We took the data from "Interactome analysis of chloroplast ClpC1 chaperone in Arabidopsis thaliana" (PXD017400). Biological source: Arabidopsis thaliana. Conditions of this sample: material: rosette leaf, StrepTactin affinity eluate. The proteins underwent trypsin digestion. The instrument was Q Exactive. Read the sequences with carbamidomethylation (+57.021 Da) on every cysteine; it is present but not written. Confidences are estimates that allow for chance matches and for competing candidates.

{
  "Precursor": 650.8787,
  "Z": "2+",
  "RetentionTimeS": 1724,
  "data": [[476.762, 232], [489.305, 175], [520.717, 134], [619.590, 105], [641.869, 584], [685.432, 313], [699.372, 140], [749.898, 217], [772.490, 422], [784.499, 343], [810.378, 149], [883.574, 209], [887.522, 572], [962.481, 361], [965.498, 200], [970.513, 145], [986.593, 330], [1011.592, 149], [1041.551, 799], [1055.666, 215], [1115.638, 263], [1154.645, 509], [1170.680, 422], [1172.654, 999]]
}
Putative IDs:
  KGEVDGLLTGALK	99%
Monoisotopic mass: 1299.7398 Da | Error: +2.3 ppm | Matched intensity: 65% | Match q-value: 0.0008 | Observed mass: 1299.743 Da | Stretches of unproven order: G6-L7, T9-G10
What each peak is:
489.31	y5
772.49	y8
887.52	y9
986.59	y10
1115.64	y11
1172.65	y12
699.37	b7
970.51	b10
1041.55	b11
1154.65	b12
476.76	b10-H2O(2+)
641.87	prec-H2O(2+)